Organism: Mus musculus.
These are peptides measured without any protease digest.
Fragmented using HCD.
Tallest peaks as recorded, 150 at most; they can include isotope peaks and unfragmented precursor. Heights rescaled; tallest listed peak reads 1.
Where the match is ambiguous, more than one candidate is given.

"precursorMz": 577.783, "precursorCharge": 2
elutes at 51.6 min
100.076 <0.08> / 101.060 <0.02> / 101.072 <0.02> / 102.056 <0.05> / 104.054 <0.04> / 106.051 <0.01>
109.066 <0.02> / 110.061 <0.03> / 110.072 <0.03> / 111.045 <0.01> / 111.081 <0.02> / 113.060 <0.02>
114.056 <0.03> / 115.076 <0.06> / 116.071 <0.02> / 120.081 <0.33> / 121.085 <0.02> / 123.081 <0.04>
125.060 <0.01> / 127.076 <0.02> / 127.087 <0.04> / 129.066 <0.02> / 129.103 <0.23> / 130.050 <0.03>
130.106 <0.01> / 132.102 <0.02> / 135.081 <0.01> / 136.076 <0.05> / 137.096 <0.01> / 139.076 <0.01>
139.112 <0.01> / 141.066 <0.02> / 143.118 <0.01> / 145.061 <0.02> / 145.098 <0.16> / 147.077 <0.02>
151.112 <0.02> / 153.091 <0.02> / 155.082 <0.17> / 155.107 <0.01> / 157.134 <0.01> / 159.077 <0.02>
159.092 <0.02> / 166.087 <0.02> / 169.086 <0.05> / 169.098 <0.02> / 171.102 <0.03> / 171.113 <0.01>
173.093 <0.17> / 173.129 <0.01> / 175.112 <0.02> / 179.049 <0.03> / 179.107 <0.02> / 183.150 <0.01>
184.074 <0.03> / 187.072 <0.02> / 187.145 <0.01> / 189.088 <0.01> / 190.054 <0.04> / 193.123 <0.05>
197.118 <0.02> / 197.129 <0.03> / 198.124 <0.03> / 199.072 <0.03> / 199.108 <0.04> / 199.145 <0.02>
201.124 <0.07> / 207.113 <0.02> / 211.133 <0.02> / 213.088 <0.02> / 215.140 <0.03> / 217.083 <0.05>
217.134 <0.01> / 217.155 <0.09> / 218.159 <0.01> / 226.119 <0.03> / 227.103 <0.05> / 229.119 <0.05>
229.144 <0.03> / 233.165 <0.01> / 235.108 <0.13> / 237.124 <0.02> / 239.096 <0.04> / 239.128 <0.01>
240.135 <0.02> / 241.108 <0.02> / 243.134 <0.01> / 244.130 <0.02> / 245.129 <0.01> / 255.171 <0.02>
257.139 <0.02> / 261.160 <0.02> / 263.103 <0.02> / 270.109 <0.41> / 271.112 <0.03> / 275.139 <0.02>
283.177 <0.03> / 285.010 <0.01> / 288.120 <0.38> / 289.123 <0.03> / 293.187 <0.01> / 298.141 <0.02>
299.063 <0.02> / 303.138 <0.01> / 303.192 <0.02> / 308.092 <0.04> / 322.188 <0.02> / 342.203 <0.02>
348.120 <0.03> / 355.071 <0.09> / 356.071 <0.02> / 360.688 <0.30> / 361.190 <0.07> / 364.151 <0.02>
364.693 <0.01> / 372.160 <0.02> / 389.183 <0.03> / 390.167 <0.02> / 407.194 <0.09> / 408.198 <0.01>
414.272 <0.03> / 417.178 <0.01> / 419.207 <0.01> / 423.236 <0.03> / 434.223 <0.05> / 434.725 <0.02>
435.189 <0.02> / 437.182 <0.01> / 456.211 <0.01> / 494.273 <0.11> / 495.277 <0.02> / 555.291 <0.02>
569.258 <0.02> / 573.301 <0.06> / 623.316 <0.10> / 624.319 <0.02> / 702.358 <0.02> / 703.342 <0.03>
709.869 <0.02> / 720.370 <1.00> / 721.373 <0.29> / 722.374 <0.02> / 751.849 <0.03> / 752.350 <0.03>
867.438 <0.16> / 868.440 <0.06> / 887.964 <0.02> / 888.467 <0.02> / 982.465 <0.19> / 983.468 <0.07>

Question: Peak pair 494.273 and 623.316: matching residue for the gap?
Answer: Observed 129.043, residue mass 129.043, matched to glutamate (E).

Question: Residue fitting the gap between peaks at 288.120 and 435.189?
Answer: The spacing comes out at 147.069. That corresponds to phenylalanine (F), residue mass 147.068.

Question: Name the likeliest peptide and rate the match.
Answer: ATDFPEATRF (confidence 99%)

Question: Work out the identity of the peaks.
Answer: E immonium 102.056; F immonium 120.081; F immonium M+1 121.085; a2 145.098; b2-H2O 155.082; y1 166.087; b2 173.093; internal TD-CO 189.088; internal TD-H2O 199.072; internal PE-CO 199.108; internal TD 217.083; internal FP-CO 217.134; internal PE 227.103; internal DF-CO 235.108; internal FP 245.129; internal DF 263.103; b3-H2O 270.109; b3-H2O M+1 271.112; b3 288.120; b3 M+1 289.123; internal PEA 298.141; y2 322.188; y6 2+ 360.688; y6 2+ M+1 361.190; internal TDF 364.151; a4 407.194; a4 M+1 408.198; b4-H2O 417.178; y3 423.236; y7 2+ 434.223; y7 2+ M+1 434.725; b4 435.189; y4 494.273; y4 M+1 495.277; internal PEATR 555.291; y5 623.316; y5 M+1 624.319; y6-H2O 702.358; y6-NH3 703.342; y6 720.370; y6 M+1 721.373; y6 M+2 722.374; y7 867.438; y7 M+1 868.440; y8 982.465; y8 M+1 983.468

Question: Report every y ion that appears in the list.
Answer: y1, y2, y3, y4, y5, y6, y7 and y8.

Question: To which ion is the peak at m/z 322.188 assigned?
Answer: It is y2 at m/z 322.188: the last 2 residues (RF), charge 1+.

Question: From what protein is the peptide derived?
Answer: Potassium voltage-gated channel subfamily B member 1 (Kcnb1, Q03717), residues 595 to 604.